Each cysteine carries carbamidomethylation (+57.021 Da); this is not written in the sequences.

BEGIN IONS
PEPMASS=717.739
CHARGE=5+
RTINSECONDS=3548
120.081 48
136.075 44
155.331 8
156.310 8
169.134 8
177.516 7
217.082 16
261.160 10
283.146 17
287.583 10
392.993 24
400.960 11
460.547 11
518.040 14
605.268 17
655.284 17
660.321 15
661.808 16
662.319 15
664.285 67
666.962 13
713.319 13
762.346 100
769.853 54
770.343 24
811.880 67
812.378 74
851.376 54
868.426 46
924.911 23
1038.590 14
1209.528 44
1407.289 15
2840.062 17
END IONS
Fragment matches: 660.321 is y(5) | 1209.528 is y(10) | 605.268 is y(10)^2 | 661.808 is y(11)^2 +I | 769.853 is y(13)^2 +SE | 851.376 is y(14)^2 +Y | 924.911 is y(15)^2 +F | 664.285 is b(12)^2 | 762.346 is b(14)^2 +PV | 811.880 is b(15)^2 +V | 868.426 is b(16)^2 +I | 655.284 is b(12)-18^2 | 217.082 is int(ES) | 261.160 is int(IF) | 120.081 is imm(F) | 136.075 is imm(Y) | 812.378 is b(15)^2 M+1
Top candidate: GDHRYPSSNPESPVVIFYSEIGSEEFSNFHR via the M+1 peak
Probability correct: 90%
PTMs: none; Elemental formula: C160H227N43O52; Explained intensity: 76%; Neutral mass: 3583.659 Da (M+1 peak)

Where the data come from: The biological source of the sample is Homo sapiens. Protease for the digest: trypsin. Precursor fragmentation: HCD.